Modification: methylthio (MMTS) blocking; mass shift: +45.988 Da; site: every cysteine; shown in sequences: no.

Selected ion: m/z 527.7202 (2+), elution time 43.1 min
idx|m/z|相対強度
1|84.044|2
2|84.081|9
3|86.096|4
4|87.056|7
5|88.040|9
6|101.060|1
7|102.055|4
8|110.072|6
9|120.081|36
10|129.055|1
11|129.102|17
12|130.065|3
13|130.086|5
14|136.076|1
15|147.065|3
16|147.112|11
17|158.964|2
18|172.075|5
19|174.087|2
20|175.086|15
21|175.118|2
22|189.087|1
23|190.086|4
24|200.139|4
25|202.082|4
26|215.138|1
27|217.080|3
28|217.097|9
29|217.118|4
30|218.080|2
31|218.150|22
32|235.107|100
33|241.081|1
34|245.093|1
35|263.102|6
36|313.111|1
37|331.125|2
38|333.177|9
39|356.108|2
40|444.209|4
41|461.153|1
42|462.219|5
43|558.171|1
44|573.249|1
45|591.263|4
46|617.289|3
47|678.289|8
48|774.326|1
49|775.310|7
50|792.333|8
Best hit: DFNSEEDAK
ID confidence: 0.99
Runners-up: -
Mass error: +0.7 ppm
Share of listed intensity explained: 81%
Bond coverage: 7 of 8
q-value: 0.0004
Protein: Nucleolin (NCL, P19338)
Protein's organism: Homo sapiens
Observed mass: 1053.426 Da
Cleavage: one end was not made by the enzyme
Order taken from the database: D1-F2
Fragment ions:
| m/z | ion |
|---|---|
| 84.044 | imm(E-H2O) |
| 84.081 | imm(K-NH3) |
| 87.056 | imm(N) |
| 88.040 | a1 |
| 102.055 | imm(E) |
| 120.081 | imm(F) |
| 129.102 | y1-H2O |
| 130.086 | y1-NH3 |
| 147.112 | y1 |
| 174.087 | internal-NS-CO |
| 189.087 | internal-SE-CO |
| 200.139 | y2-H2O |
| 202.082 | internal-NS |
| 217.080 | internal-SE |
| 218.150 | y2 |
| 235.107 | a2 |
| 245.093 | b2-H2O |
| 263.102 | b2 |
| 313.111 | internal-NSE-H2O |
| 331.125 | internal-NSE |
| 333.177 | y3 |
| 444.209 | y4-H2O |
| 461.153 | internal-SEED |
| 462.219 | y4 |
| 573.249 | y5-H2O |
| 591.263 | y5 |
| 678.289 | y6 |
| 774.326 | y7-H2O |
| 775.310 | y7-NH3 |
| 792.333 | y7 |

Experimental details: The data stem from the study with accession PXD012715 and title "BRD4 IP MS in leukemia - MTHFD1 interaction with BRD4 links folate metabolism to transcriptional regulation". Species: Homo sapiens. Conditions of this sample: material: nuclear extract of leukemia cells; treatment: anti-BRD4 pull-down; extract: BRD4 immunopurification, on-bead digest. Protease: trypsin. The mass spectrometer used was Q Exactive, with HCD as the fragmentation method.